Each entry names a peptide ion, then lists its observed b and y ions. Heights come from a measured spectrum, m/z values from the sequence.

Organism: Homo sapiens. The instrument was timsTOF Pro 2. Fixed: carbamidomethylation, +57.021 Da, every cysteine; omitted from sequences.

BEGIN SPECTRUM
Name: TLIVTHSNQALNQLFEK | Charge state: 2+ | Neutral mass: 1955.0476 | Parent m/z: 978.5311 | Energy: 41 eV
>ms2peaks
| 427.292 | 100 | [b4]
| 328.223 | 98 | [b3]
| 423.224 | 88 | [y3]
| 778.409 | 62 | [y6]
| 215.139 | 53 | [b2]
| 962.531 | 45 | [y8]
| 536.308 | 43 | [y4]
| 891.493 | 42 | [y7]
| 665.398 | 32 | [b6]
| 1428.723 | 31 | [y12]
| 752.430 | 24 | [b7]
| 994.532 | 24 | [b9]
| 1291.664 | 22 | [y11]
END SPECTRUM

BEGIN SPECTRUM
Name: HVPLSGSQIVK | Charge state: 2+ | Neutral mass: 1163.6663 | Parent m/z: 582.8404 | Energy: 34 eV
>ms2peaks
| 928.546 | 100 | [y9]
| 919.500 | 25 | [b9]
| 447.271 | 21 | [b4]
| 237.135 | 19 | [b2]
| 831.493 | 18 | [y8]
| 574.356 | 18 | [y5]
| 631.377 | 16 | [y6]
| 806.416 | 14 | [b8]
| 1027.615 | 14 | [y10]
| 487.324 | 13 | [y4]
| 534.303 | 11 | [b5]
| 591.325 | 11 | [b6]
| 718.409 | 3 | [y7]
END SPECTRUM

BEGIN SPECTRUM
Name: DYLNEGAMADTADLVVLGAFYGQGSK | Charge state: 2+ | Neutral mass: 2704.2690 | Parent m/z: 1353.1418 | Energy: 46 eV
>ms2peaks
| 392.182 | 100 | [b3]
| 1579.694 | 100 | [b15]
| 476.246 | 87 | [y5]
| 1252.515 | 82 | [b12]
| 639.310 | 77 | [y6]
| 1027.521 | 65 | [y10]
| 1126.589 | 58 | [y11]
| 1480.626 | 47 | [b14]
| 894.366 | 45 | [b8]
| 1080.430 | 37 | [b10]
| 786.378 | 16 | [y7]
| 914.437 | 16 | [y9]
END SPECTRUM

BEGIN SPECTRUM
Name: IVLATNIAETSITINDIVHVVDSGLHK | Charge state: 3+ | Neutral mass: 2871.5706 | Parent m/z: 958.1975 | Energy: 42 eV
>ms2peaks
| 612.372 | 100 | [b6]
| 823.947 | 68 | [y15²⁺]
| 924.005 | 54 | [y17²⁺]
| 1074.568 | 48 | [y20²⁺]
| 498.329 | 43 | [b5]
| 773.423 | 42 | [y14²⁺]
| 755.405 | 37 | [y7]
| 1238.656 | 35 | [y23²⁺]
| 397.281 | 34 | [b4]
| 854.473 | 32 | [y8]
| 796.493 | 31 | [b8]
| 541.309 | 23 | [y5]
| 725.456 | 21 | [b7]
| 925.535 | 16 | [b9]
END SPECTRUM

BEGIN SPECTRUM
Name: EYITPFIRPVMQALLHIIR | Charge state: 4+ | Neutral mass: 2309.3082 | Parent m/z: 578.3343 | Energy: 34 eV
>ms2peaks
| 418.279 | 100 | [y7²⁺]
| 288.203 | 96 | [y2]
| 269.677 | 92 | [y4²⁺]
| 854.016 | 78 | [y14²⁺]
| 902.543 | 78 | [y15²⁺]
| 835.551 | 72 | [y7]
| 963.610 | 71 | [y8]
| 651.430 | 68 | [y5]
| 723.940 | 61 | [y12²⁺]
| 538.346 | 56 | [y4]
| 293.113 | 48 | [b2]
| 738.389 | 46 | [b12²⁺]
| 780.482 | 44 | [y13²⁺]
| 764.514 | 28 | [y6]
| 401.287 | 26 | [y3]
| 1290.771 | 25 | [y11]
END SPECTRUM

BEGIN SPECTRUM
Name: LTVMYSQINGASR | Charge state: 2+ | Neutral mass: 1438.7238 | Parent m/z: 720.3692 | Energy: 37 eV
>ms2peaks
| 995.490 | 100 | [y9]
| 832.427 | 98 | [y8]
| 617.337 | 67 | [y6]
| 504.252 | 54 | [y5]
| 314.207 | 53 | [b3]
| 608.311 | 42 | [b5]
| 445.248 | 31 | [b4]
| 745.395 | 31 | [y7]
| 1126.531 | 31 | [y10]
| 1225.599 | 25 | [y11]
| 1178.587 | 18 | [b11]
| 1050.529 | 17 | [b9]
| 1326.647 | 5 | [y12]
END SPECTRUM

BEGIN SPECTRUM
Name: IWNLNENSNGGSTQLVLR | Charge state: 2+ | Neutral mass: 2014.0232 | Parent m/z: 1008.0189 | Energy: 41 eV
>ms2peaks
| 414.214 | 100 | [b3]
| 816.494 | 94 | [y7]
| 288.203 | 83 | [y2]
| 500.355 | 80 | [y4]
| 770.383 | 62 | [b6]
| 873.515 | 53 | [y8]
| 641.341 | 52 | [b5]
| 1131.612 | 43 | [y11]
| 1245.655 | 28 | [y12]
END SPECTRUM

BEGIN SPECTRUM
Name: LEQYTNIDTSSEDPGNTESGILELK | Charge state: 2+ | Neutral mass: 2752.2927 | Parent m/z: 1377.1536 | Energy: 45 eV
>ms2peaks
| 749.346 | 100 | [b6]
| 672.429 | 73 | [y6]
| 534.256 | 70 | [b4]
| 502.324 | 66 | [y4]
| 1257.668 | 55 | [y12]
| 862.430 | 17 | [b7]
| 1372.695 | 16 | [y13]
END SPECTRUM

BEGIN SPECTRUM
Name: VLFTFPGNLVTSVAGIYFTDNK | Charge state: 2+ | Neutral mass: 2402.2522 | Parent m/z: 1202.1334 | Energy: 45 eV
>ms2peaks
| 360.228 | 100 | [b3]
| 1189.662 | 94 | [b11]
| 989.545 | 68 | [b9]
| 1616.905 | 67 | [b16]
| 624.299 | 63 | [y5]
| 787.362 | 61 | [y6]
| 1028.505 | 58 | [y9]
| 705.397 | 45 | [b6]
| 1214.605 | 39 | [y11]
| 1414.721 | 33 | [y13]
| 1088.614 | 31 | [b10]
| 1375.762 | 31 | [b13]
| 608.344 | 29 | [b5]
| 461.276 | 26 | [b4]
| 957.468 | 23 | [y8]
| 1315.653 | 23 | [y12]
END SPECTRUM

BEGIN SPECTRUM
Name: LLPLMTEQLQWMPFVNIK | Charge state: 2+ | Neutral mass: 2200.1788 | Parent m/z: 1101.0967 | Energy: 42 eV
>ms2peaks
| 374.240 | 100 | [y3]
| 717.429 | 59 | [y6]
| 669.400 | 43 | [b6]
| 568.353 | 42 | [b5]
| 848.470 | 30 | [y7]
| 1162.608 | 29 | [y9]
| 1275.692 | 28 | [y10]
| 1039.586 | 25 | [b9]
| 926.502 | 25 | [b8]
| 260.197 | 24 | [y2]
| 798.443 | 22 | [b7]
| 1034.549 | 15 | [y8]
| 1353.724 | 13 | [b11]
| 437.312 | 11 | [b4]
| 1484.764 | 11 | [b12]
END SPECTRUM

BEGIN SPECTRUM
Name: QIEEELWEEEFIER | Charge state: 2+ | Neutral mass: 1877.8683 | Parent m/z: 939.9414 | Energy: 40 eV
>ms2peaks
| 951.442 | 100 | [y7]
| 564.314 | 82 | [y4]
| 417.246 | 81 | [y3]
| 304.162 | 80 | [y2]
| 500.235 | 80 | [b4]
| 1250.605 | 76 | [y9]
| 822.399 | 72 | [y6]
| 693.357 | 67 | [y5]
| 1462.637 | 67 | [b11]
| 1186.526 | 66 | [b9]
| 629.278 | 64 | [b5]
| 371.193 | 61 | [b3]
| 742.362 | 59 | [b6]
| 1057.484 | 59 | [b8]
| 1508.690 | 49 | [y11]
| 928.441 | 46 | [b7]
| 1137.521 | 22 | [y8]
END SPECTRUM

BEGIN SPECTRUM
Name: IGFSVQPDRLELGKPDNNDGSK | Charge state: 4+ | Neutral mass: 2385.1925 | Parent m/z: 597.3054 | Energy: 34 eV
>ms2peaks
| 291.166 | 100 | [y3]
| 406.193 | 86 | [y4]
| 634.279 | 67 | [y6]
| 1144.559 | 65 | [y11]
| 1035.016 | 62 | [y19²⁺]
| 846.359 | 60 | [y8]
| 1031.475 | 52 | [y10]
| 877.937 | 49 | [y16²⁺]
| 974.454 | 25 | [y9]
END SPECTRUM